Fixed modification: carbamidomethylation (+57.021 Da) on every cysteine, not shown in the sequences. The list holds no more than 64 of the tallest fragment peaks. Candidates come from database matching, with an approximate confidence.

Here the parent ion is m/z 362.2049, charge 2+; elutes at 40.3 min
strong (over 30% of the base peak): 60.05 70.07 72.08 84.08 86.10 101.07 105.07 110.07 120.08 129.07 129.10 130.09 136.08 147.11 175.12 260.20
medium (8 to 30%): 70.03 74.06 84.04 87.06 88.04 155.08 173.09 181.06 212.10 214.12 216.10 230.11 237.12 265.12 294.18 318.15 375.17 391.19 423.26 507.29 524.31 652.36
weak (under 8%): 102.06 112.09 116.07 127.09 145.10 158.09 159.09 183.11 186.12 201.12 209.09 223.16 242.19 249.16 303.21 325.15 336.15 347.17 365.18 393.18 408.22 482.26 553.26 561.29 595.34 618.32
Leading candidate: AGATYLK (0.99)
Modified residues: none
Chemical formula: C33H54N8O10
Precursor mass error: -1.4 ppm
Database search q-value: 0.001
Residues the ladder does not order: none
Peak assignments:
y1	147.11
y2	260.20
y3	423.26
y4	524.31
y5	595.34
y6	652.36
b2	129.07
y1-H2O	129.10
y1-NH3	130.09
y2-H2O	242.19
a2	101.07
int. GAT-H2O	212.10
int. GAT	230.11
int. ATY-H2O	318.15
int. ATY	336.15
int. GATY	393.18
imm(T)	74.06
imm(K-NH3)	84.08
imm(L/I)	86.10
imm(Y)	136.08

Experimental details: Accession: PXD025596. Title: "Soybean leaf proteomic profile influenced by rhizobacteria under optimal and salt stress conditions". The sample is from Glycine max. Recorded for this sample: material: leaf; setting: growth chamber, vermiculite; time: 28 days after planting. enzyme=trypsin. Analysis was carried out on Q Exactive HF.